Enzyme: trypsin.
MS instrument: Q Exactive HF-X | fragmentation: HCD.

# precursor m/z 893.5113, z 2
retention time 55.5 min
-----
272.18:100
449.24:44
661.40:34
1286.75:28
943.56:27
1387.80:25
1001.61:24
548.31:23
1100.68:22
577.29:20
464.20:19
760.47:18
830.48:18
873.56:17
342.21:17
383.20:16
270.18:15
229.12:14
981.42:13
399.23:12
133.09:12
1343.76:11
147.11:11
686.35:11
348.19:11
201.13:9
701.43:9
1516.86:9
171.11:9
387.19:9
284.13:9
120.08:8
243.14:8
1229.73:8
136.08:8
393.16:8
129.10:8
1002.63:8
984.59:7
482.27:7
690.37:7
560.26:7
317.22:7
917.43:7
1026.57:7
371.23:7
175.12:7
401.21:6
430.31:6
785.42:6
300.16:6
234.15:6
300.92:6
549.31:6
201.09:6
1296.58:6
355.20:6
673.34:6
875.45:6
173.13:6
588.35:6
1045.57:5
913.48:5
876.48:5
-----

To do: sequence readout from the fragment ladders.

The precursor at m/z 893.5113, charge 2+, has a neutral mass of 1785.008 Da.

The y ions, taken from the C-terminus, build up from water plus a proton (19.018):
y1 147.11: +128.09 = K
y2 234.15: +87.04 = S
y3 348.19: +114.04 = N
y4 449.24: +101.05 = T
y5 548.31: +99.07 = V
y6 661.40: +113.09 = L/I
y7 760.47: +99.07 = V
y8 873.56: +113.09 = L/I
y9 1001.61: +128.05 = Q
y10 1100.68: +99.07 = V
y11 1229.73: +129.05 = E
y12 1286.75: +57.02 = G
y13 1387.80: +101.05 = T
Delta mass, final y ion to intact peptide (MH+): 398.22 = residues not identified by this step

b series (read from the N-terminus; start 1.007, a proton):
b(n) 270.18: +269.17 = possibly L/I + R (order not shown)
b(n) 399.23: +129.05 = E
b(n) 686.35: +287.12 = possibly T + W (order not shown)
b(n) 785.42: +99.07 = V
b(n) 913.48: +128.06 = Q
b(n) 1026.57: +113.09 = L/I

That gives [269.17 Da]ETGEVQLVLVTNSK; these steps do not settle the rest. Each L may be isoleucine.

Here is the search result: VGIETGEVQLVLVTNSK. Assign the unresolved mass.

Gap 269.17 -> VGI (269.174)
Peptide mass: 1784.988 Da (calculated).

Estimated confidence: 99%
Peak identities: 147.11 is y1; 234.15 is y2; 348.19 is y3; 449.24 is y4; 548.31 is y5; 661.40 is y6; 760.47 is y7; 873.56 is y8; 1001.61 is y9; 1100.68 is y10; 1229.73 is y11; 1286.75 is y12; 1387.80 is y13; 270.18 is b3; 399.23 is b4; 686.35 is b7; 785.42 is b8; 913.48 is b9; 1026.57 is b10; 984.59 is y9-NH3; 482.27 is b5-H2O; 129.10 is a2; 371.23 is a4; 300.16 is internal GIE; 387.19 is internal TGEV; 401.21 is internal GIET